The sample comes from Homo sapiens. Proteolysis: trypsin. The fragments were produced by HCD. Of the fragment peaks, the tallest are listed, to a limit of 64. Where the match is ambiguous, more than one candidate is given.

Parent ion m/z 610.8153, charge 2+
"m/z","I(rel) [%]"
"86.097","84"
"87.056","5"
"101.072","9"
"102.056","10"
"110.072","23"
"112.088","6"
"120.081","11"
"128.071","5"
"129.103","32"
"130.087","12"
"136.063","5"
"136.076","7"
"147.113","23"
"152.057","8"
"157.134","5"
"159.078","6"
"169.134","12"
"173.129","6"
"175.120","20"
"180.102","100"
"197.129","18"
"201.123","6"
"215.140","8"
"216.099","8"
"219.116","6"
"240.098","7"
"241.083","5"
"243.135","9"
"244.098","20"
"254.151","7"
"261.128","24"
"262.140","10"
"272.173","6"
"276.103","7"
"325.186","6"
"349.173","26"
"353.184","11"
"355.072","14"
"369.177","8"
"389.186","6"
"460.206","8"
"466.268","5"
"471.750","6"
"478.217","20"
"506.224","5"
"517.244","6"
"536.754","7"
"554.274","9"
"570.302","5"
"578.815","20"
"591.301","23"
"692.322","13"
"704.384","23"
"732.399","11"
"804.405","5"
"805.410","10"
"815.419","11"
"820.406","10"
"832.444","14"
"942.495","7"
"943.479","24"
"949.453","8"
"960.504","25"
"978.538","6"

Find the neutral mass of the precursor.
Computed: 1219.616 Da. Method: (m/z − 1.00728) × 2.

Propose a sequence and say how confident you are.
#1 LM[Oxidation]QQLLESDK - 0.99

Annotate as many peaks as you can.
86.10 immonium L/I, 101.07 immonium Q, 102.06 immonium E, 129.10 y1-18, 130.09 y1-17, 147.11 y1, 197.13 b2-64, 215.14 internal LE-28, 243.14 internal LE, 261.13 b2, 262.14 y2, 276.10 internal M[Oxidation]Q, 325.19 b3-64, 349.17 y3, 389.19 b3, 460.21 y4-18, 471.75 y8-18^2, 478.22 y4, 517.24 b4, 554.27 y9^2, 578.82 parent-64^2, 591.30 y5, 704.38 y6, 815.42 y7-17, 832.44 y7, 942.50 y8-18, 943.48 y8-17, 960.50 y8

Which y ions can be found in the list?
y1, y2, y3, y4, y5, y6, y7, y8 and y9.

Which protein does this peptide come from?
Stalled ribosome sensor GCN1 (GCN1, Q92616), residues 1381 to 1390.

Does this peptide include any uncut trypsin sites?
The peptide contains none.